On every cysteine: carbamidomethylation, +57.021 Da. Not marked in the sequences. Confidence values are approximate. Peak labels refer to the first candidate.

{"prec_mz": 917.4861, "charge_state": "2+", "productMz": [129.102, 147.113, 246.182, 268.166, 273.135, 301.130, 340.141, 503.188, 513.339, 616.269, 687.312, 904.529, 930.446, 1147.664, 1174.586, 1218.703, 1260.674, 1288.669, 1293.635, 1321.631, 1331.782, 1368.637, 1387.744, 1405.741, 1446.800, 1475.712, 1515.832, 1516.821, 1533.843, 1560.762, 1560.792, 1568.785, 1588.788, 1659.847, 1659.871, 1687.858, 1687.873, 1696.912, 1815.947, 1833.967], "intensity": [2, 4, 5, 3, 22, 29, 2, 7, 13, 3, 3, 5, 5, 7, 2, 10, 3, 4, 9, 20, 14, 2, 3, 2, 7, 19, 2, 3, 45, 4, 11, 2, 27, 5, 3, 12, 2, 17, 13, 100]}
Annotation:
y1 +K: 147.113
y2 +V: 246.182
y5 +PGL: 513.339
y8 +PFF: 904.529
y10 +SR: 1147.664
y11 +A: 1218.703
y12 +L: 1331.782
y13 +D: 1446.800
y14 +S: 1533.843
y15 +Y: 1696.912
b2 +HY: 301.130
b4 +SD: 503.188
b5 +L: 616.269
b6 +A: 687.312
b8 +SR: 930.446
b11 +PFF: 1321.631
b13 +PG: 1475.712
b14 +L: 1588.788
b15 +V: 1687.858
y1-H2O: 129.102
y14-H2O: 1515.832
y14-NH3: 1516.821
a2: 273.135
a11: 1293.635
a14: 1560.792
a15: 1659.871
precursor: 1833.967
internal PGL: 268.166
Sequence: HYSDLASRPFFPGLVK (confidence 99%)
Mods: none; Elemental formula: C87H128N22O22; Calculated monoisotopic mass: 1832.9574 Da; Precursor mass error: +0.2 ppm; Share of listed intensity explained: 90%; Bond coverage: 11 of 15; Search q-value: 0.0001; Source protein: Nucleoside diphosphate kinase (LOC113492544, A0A7E5VC21); Protein's organism: Trichoplusia ni; Residues whose order the peaks leave open: S7-R8, P9-F11, P12-G13

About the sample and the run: The study's record names Spodoptera frugiperda and Trichoplusia ni. Recorded for this sample: strain: High Five; material: cells; extract: tryptic peptides, high pH reversed-phase prefractionated; method: MaxQuant Andromeda peak list, HCD FTMS. The peptides come from proteins digested with trypsin. Charge deconvolution was applied to those fragments whose charge was readable.